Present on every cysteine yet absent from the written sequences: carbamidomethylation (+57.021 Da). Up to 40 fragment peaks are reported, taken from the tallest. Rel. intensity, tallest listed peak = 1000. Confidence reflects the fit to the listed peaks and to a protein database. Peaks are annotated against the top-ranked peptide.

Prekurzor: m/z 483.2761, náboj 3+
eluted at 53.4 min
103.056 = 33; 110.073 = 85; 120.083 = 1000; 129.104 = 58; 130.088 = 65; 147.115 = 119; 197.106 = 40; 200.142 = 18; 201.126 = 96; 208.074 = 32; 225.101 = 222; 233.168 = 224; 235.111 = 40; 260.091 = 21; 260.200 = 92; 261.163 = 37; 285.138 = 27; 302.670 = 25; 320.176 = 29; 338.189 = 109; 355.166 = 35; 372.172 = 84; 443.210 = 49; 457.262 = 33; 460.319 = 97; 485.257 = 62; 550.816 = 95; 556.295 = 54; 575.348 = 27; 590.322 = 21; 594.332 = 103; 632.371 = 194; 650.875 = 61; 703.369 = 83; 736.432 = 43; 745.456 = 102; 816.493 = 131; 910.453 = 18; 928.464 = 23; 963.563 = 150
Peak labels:
147.115 → y(1) +K
260.200 → y(2) +I
460.319 → y(4) +SL
575.348 → y(5) +D
632.371 → y(6) +G
745.456 → y(7) +L
816.493 → y(8) +A
963.563 → y(9) +F
550.816 → y(10)++ +H
594.332 → y(11)++ +S
650.875 → y(12)++ +L
261.163 → b(2) +FL
485.257 → b(4) +SH
703.369 → b(6) +FA
129.104 → y(1)-H2O
130.088 → y(1)-NH3
233.168 → a(2)
457.262 → a(4)
197.106 → int(SH-CO)
201.126 → int(LS)
225.101 → int(SH)
260.091 → int(GDS)
285.138 → int(HF)
320.176 → int(LSH-H2O)
338.189 → int(LSH)
372.172 → int(SHF)
443.210 → int(SHFA)
110.073 → imm H
120.083 → imm F
Rank 1: FLSHFALGDSLIK
Estimated confidence: highly likely, 90%
Lower-ranked matches: FISHFALGDSLIK - less likely, 5%
The I/L forms fit the peaks equally well.
PTMs: none; Molecular formula: C69H106N16O18; Theoretical neutral mass: 1446.7871 Da; Intensity explained: 91%; Backbone bonds with an ion: 11 of 12; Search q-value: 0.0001

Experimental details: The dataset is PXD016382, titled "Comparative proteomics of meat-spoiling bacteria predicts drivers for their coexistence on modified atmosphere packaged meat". Protein digestion was performed with trypsin. For these measurements the instrument was Q Exactive HF-X and fragmentation was done by HCD.